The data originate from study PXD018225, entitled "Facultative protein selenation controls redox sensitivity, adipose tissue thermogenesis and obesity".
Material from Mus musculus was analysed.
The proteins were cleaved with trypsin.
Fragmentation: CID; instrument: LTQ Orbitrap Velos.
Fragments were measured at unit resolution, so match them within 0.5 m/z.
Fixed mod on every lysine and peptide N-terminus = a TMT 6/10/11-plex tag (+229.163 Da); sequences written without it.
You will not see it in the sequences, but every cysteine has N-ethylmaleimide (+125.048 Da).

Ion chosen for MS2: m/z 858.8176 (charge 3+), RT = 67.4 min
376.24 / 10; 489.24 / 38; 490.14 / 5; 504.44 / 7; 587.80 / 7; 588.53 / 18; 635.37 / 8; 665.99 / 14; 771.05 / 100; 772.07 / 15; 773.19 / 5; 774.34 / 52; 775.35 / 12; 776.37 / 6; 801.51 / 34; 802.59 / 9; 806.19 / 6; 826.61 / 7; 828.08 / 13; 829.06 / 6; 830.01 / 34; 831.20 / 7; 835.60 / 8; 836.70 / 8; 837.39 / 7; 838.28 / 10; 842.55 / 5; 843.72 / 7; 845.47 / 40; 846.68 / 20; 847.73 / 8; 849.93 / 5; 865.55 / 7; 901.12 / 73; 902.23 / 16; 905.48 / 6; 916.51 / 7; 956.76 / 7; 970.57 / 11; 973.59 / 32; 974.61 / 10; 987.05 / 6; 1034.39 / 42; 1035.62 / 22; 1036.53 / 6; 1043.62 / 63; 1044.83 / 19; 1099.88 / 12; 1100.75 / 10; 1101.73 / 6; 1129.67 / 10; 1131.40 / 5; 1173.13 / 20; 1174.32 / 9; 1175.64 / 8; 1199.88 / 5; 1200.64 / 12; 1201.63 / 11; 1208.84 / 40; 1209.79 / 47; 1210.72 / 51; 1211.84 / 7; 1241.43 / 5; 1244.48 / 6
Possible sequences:
1. SGDLGDMEPLKGAPLMQK 99%
Molecular formula: C104[13C]12H195N24[15N]3O33S2 | Monoisotopic mass: 2573.4166 Da | Error: +5.6 ppm | Explained intensity: 58% | Source protein: Catenin delta-1 (Ctnnd1, P30999) | Location: 920-937 | Organism: Mus musculus | Observed mass: 2573.431 Da | Order not fixed by the main ion series: G2-D3, G5-D6, P14-L15
Fragment ions:
376.24 / 10 [y1]; 489.24 / 38 [b3]; 490.14 / 5 [b3 M+1]; 504.44 / 7 [y2]; 587.80 / 7 [?]; 588.53 / 18 [?]; 635.37 / 8 [y3]; 665.99 / 14 [y8^2+]; 771.05 / 100 [y10^2+]; 772.07 / 15 [?]; 773.19 / 5 [?]; 774.34 / 52 [b6]; 775.35 / 12 [b6 M+1]; 776.37 / 6 [?]; 801.51 / 34 [b11^2+]; 802.59 / 9 [?]; 806.19 / 6 [?]; 826.61 / 7 [y11-H2O^2+]; 828.08 / 13 [?]; 829.06 / 6 [?]; 830.01 / 34 [b12^2+]; 831.20 / 7 [?]; 835.60 / 8 [y11^2+]; 836.70 / 8 [?]; 837.39 / 7 [?]; 838.28 / 10 [?]; 842.55 / 5 [?]; 843.72 / 7 [?]; 845.47 / 40 [y5]; 846.68 / 20 [?]; 847.73 / 8 [?]; 849.93 / 5 [?]; 865.55 / 7 [b13^2+]; 901.12 / 73 [y12^2+]; 902.23 / 16 [?]; 905.48 / 6 [?]; 916.51 / 7 [y6]; 956.76 / 7 [?]; 970.57 / 11 [b15^2+]; 973.59 / 32 [y7]; 974.61 / 10 [y7 M+1]; 987.05 / 6 [y14^2+]; 1034.39 / 42 [b8]; 1035.62 / 22 [?]; 1036.53 / 6 [?]; 1043.62 / 63 [y15^2+]; 1044.83 / 19 [?]; 1099.88 / 12 [b17^2+]; 1100.75 / 10 [?]; 1101.73 / 6 [?]; 1129.67 / 10 [y17^2+]; 1131.40 / 5 [b9]; 1173.13 / 20 [?]; 1174.32 / 9 [?]; 1175.64 / 8 [?]; 1199.88 / 5 [?]; 1200.64 / 12 [?]; 1201.63 / 11 [?]; 1208.84 / 40 [?]; 1209.79 / 47 [?]; 1210.72 / 51 [?]; 1211.84 / 7 [?]; 1241.43 / 5 [?]; 1244.48 / 6 [b10]